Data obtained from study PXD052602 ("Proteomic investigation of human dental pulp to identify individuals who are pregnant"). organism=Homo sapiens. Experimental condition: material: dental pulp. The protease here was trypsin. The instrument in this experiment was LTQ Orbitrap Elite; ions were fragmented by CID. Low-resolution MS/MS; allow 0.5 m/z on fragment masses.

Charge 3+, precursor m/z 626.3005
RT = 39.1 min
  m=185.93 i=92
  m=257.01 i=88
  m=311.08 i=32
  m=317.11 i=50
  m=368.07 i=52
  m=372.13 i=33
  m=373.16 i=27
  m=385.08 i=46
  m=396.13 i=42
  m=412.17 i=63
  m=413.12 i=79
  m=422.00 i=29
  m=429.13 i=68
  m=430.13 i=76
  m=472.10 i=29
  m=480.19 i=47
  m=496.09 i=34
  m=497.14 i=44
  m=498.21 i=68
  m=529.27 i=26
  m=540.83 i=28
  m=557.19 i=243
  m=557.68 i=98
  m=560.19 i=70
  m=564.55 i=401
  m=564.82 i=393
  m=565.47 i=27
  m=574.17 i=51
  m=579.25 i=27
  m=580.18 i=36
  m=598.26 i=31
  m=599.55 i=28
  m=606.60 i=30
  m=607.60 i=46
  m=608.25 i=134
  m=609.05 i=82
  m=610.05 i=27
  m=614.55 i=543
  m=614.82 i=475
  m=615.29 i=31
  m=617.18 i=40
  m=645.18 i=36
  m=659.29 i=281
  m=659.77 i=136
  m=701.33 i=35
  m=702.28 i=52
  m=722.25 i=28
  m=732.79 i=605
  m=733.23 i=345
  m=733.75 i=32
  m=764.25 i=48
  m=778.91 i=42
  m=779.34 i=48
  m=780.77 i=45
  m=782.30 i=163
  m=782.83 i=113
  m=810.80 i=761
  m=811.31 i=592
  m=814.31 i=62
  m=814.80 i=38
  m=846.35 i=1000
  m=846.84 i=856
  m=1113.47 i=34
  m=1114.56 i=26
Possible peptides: {"QEPSMSWWPVSSAEKK": 0.60, "other": 0.40}
Neutral mass: 1875.880 Da
Fragment matches: b7 846.35; y14(2+) 810.80; b10(2+) 614.55; y2-H2O 257.01